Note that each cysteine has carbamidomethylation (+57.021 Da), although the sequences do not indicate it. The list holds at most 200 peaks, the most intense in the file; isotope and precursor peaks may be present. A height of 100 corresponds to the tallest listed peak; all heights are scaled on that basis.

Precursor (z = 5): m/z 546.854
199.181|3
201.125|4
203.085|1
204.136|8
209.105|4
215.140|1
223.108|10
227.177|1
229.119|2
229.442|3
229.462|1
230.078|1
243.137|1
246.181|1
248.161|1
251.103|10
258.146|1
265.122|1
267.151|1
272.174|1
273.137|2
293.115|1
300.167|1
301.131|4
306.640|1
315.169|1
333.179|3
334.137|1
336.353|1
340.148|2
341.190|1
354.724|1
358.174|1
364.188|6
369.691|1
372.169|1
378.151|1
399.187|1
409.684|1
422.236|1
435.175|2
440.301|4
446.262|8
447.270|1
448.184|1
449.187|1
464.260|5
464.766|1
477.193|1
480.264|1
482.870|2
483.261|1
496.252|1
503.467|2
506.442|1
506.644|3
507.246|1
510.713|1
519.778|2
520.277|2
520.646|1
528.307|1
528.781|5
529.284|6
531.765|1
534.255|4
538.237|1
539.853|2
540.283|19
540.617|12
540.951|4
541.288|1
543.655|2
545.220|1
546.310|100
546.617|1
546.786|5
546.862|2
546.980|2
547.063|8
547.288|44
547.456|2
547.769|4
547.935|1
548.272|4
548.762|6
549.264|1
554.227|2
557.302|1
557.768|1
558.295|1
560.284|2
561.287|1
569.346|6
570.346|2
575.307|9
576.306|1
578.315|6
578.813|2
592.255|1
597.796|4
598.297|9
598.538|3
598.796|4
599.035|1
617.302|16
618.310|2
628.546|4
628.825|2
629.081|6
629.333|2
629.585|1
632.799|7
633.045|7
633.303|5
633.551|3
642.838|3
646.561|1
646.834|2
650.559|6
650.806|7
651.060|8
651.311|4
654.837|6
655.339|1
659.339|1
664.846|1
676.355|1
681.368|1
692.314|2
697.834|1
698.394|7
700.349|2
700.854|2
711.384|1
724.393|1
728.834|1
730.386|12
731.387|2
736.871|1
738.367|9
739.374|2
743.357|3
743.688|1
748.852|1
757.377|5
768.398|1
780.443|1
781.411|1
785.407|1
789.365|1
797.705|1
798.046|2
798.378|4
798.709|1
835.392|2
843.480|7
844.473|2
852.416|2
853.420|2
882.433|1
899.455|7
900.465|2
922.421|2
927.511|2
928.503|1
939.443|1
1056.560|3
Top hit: MAHYHDNYGKNDEVEFVRTGYGK [confident, 99%]
Modified residues: none; Monoisotopic mass: 2729.2292 Da; Explained intensity: 13%; Cleavages seen: 16 of 22; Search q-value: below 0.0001; Source protein: Uricase (Uox, P25688)
Fragment ions: {"203.09": "b2", "204.14": "y2", "340.15": "b3", "341.19": "y6 2+", "378.15": "b6 2+", "435.18": "b7 2+", "464.26": "y8 2+", "464.77": "y8 2+ M+1", "482.87": "b12 3+", "506.44": "y21 5+", "506.64": "y21 5+ M+1", "519.78": "y9-H2O 2+", "520.28": "y9-H2O 2+ M+1", "520.65": "y22 5+", "528.78": "y9 2+", "529.28": "y9 2+ M+1", "545.22": "b9 2+", "578.32": "y10 2+", "578.81": "y10 2+ M+1", "642.84": "y11 2+", "681.37": "y6", "700.35": "y12 2+", "700.85": "y12 2+ M+1", "743.36": "y19 3+", "743.69": "y19 3+ M+1", "757.38": "y13 2+", "780.44": "y7", "797.71": "y20 3+", "798.05": "y20 3+ M+1", "798.38": "y20 3+ M+2", "798.71": "y20 3+ M+3", "927.51": "y8", "1056.56": "y9"}
Probably co-isolated: VRALEESNYELEGK, charge 3, m/z 546.28; its peaks: y3 333.18, b4 440.30, y4 446.26, b5 569.35, y5 575.31, y7 852.42, y8 939.44

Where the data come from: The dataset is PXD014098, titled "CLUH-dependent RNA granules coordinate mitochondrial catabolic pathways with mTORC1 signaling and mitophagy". The sample originates from Mus musculus. Proteolysis was carried out with trypsin. Fragmentation was carried out by HCD, with Q Exactive as the instrument.